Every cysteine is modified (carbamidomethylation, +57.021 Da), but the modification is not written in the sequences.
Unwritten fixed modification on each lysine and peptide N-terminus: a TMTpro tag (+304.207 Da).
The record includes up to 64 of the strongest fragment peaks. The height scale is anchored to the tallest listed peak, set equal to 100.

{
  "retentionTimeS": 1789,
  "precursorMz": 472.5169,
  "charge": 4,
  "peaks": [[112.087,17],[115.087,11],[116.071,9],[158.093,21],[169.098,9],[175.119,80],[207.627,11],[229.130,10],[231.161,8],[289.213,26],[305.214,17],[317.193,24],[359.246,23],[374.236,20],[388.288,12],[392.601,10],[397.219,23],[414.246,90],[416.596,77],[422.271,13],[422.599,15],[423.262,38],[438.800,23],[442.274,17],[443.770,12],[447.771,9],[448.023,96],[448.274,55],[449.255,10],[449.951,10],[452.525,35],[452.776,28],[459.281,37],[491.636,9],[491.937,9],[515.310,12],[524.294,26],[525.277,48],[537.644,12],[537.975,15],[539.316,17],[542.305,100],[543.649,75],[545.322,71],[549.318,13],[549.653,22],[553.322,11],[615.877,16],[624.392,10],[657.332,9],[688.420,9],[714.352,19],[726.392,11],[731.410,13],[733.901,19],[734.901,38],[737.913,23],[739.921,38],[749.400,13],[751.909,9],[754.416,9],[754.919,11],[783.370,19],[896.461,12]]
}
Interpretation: RKLS[Phospho]GDQPAAR
Conf.: 99%
Also possible: nothing close
PTMs: phosphorylation on S4 | Share of listed intensity explained: 47% | From protein: Treacle protein (TCOF1, Q13428) | Position in protein: 1347-1357 | Species: Homo sapiens | Observed mass: 1886.038 Da | Residues whose order the peaks leave open: K2-S4
Ions assigned: 542.305: y5, 448.023: parent-H3PO4^4, 414.246: y4, 175.119: y1, 448.274: parent-H3PO4^4+i, 525.277: y5-NH3, 524.294: b8^3, 317.193: y3, 397.219: y4-NH3, 438.800: b2-NH3^2, 158.093: y1-NH3, 714.352: y7, 783.370: y8-H3PO4, 112.087: Imm-R-NH3, 305.214: intact tag, 896.461: y9-H3PO4, 207.627: y4^2, 229.130: y2-NH3, 449.255: b6^3, 624.392: b6-H3PO4^2, 688.420: b7-H3PO4^2, 491.937: b7^3, 169.098: internal-PA, 657.332: y6, 231.161: b1^2

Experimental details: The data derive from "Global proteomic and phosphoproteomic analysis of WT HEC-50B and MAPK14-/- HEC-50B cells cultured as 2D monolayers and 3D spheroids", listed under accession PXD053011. Biological source: Homo sapiens. Sample conditions: strain: HEC-50B; material: cells; time: 12 days culture; extract: phosphopeptides (Fe-NTA enrichment); mixed conditions: wild type and MAPK14 knockout, 2D monolayer and 3D spheroid; fraction: 3. Proteins were cut into peptides with trypsin. Measured on Orbitrap Exploris 480 (HCD).